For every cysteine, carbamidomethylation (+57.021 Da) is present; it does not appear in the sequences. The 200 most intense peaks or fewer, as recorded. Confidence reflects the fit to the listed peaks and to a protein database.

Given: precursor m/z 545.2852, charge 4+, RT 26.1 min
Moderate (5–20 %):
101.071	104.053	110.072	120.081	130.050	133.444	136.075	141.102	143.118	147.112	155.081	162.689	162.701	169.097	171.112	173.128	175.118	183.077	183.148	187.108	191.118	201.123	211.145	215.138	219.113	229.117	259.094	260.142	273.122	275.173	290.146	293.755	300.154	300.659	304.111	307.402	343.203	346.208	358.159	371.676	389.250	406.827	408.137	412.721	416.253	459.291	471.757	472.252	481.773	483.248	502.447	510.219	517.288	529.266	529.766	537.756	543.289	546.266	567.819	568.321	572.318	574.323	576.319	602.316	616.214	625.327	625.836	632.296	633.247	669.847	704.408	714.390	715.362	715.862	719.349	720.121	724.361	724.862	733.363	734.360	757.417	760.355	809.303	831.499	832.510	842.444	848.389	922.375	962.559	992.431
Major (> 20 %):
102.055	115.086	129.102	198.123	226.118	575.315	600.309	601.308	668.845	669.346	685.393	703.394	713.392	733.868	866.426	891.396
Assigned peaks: Imm-E 102.055; Imm-M 104.053; y1 175.118; int. GLE 300.154; int. SDT 304.111; y6-H2O^2 343.203; y3 389.250; b8-H2O^2 412.721; y7^2 416.253; b4 472.252; y8^2 481.773; y9^2 517.288; b5 543.289; y10^2 567.819; y10^2 isotope 568.321; a6 572.318; y5 575.315; y5 isotope 576.319; b6 600.309; b6 isotope 601.308; b6 2nd isotope 602.316; y11^2 625.327; y12^2 668.845; y12^2 isotope 669.346; y12^2 2nd isotope 669.847; y6-H2O 685.393; b7 713.392; b7 isotope 714.390; y13-H2O^2 724.361; y13-NH3^2 724.862; y13^2 733.363; y13^2 isotope 733.868; y7 831.499; y7 isotope 832.510; b8 842.444; y8 962.559
Peptide matches:
#1 LRSDAGLESDTAMKKGETLR (99%)
Elemental formula: C89H156N28O33S; Precursor error: +0.3 ppm; Share of listed intensity explained: 41%; Bonds covered: 13 of 19; Protein match: Nucleolar RNA helicase 2 (DDX21, Q9NR30); Order taken from the database: L1-D4, G16-E17, T18-L19

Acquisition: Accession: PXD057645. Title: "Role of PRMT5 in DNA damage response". Source organism: Homo sapiens. Enzymatic digestion was performed using trypsin. Instrument used: Orbitrap Exploris 240. Fragmentation used: HCD.